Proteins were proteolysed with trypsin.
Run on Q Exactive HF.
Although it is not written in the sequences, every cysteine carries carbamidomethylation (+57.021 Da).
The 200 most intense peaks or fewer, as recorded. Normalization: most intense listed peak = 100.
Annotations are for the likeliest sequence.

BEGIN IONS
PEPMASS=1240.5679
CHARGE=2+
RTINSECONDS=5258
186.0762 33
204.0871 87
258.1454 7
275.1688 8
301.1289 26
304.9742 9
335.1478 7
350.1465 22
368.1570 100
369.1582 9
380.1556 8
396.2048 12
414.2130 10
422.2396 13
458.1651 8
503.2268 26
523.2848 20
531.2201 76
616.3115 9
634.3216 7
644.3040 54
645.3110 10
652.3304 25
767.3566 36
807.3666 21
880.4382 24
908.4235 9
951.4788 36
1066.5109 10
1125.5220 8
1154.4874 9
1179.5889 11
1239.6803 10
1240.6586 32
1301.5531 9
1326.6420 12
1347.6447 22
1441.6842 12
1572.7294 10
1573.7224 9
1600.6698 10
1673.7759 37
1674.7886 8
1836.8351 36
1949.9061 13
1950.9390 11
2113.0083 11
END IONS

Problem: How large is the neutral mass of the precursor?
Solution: Evaluating 2 × (m/z − 1.00728) gives 2479.121 Da.

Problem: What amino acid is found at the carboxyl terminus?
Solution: Lysine (K)

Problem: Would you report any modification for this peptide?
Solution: No, none to report.

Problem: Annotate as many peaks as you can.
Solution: 258.15: y2-NH3; 275.17: y2; 301.13: internal-HY; 350.15: b3-H2O; 368.16: b3; 369.16: b3 M+1; 414.21: internal-HYL; 422.24: y3; 503.23: a4; 523.28: y4; 531.22: b4; 616.31: a5; 634.32: y5-H2O; 644.30: b5; 645.31: b5 M+1; 652.33: y5; 767.36: y6; 807.37: b6; 880.44: y7; 908.42: b7; 951.48: y8; 1066.51: y9; 1125.52: y18++; 1154.49: b9; 1179.59: y10; 1301.55: b10; 1326.64: y11; 1441.68: y12; 1572.73: y13; 1573.72: y13 M+1; 1673.78: y14; 1674.79: y14 M+1; 1836.84: y15; 1949.91: y16; 2113.01: y17

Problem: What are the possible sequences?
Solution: TEHYLYTMDFLDAIDETFQK, probability 99%

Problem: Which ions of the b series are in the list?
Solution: b3, b4, b5, b6, b7, b9 and b10.

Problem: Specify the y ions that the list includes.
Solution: y2, y3, y4, y5, y6, y7, y8, y9, y10, y11, y12, y13, y14, y15, y16, y17 and y18.

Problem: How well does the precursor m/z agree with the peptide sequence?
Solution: Calculation gives m/z 1240.5699, hence an error of -1.7 ppm.

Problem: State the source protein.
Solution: Isocitrate dehydrogenase [NADP] (DPMN_020982, A0A9D4NM55), residues 425 to 444.